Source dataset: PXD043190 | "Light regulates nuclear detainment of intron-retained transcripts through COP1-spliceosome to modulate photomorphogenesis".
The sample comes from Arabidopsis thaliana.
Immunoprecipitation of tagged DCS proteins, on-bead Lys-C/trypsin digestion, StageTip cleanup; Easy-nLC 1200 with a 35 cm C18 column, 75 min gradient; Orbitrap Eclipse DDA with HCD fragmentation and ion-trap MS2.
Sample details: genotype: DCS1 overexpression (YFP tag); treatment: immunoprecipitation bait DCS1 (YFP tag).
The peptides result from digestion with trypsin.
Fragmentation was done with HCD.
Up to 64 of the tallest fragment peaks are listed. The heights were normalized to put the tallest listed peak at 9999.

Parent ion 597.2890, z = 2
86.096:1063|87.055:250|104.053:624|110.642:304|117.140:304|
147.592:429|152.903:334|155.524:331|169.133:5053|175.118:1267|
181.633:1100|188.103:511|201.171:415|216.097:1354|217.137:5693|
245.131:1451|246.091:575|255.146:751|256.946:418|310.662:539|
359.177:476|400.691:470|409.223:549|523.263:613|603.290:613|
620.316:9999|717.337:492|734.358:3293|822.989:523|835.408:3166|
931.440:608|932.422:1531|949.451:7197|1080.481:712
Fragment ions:
- immonium L/I, 86.096
- immonium N, 87.055
- immonium M, 104.053
- y1, 175.118
- int(NT-CO), 188.103
- int(NT), 216.097
- a2, 217.137
- b2, 245.131
- int(MN), 246.091
- y5 2+, 310.662
- b3, 359.177
- y3, 409.223
- y4, 523.263
- y5-NH3, 603.290
- y5, 620.316
- y6-NH3, 717.337
- y6, 734.358
- y7, 835.408
- y8-H2O, 931.440
- y8-NH3, 932.422
- y8, 949.451
- y9, 1080.481
Likeliest peptide: LMNTNPNSFR, 99%
Mass error: -2.0 ppm | Intensity explained: 80% | Stretches of unproven order: S8-F9